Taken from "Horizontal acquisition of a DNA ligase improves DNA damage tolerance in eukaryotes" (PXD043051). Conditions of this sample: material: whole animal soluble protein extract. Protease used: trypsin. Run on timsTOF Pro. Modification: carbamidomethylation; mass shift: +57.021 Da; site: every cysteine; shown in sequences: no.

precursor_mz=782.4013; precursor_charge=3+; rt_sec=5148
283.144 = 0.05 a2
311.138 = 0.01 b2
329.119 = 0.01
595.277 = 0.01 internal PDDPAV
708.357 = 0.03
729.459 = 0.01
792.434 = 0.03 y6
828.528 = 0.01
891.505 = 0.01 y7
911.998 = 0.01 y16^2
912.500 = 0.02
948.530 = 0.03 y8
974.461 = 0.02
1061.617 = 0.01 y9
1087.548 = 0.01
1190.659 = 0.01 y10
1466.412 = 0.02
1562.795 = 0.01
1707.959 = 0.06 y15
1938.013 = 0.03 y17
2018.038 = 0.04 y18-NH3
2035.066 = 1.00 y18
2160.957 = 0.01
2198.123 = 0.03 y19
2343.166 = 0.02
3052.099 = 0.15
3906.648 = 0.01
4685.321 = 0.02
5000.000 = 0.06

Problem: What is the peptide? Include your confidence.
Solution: FYPDDPAVLHELGVINYLNR, secure

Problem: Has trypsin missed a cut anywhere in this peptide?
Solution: None were missed.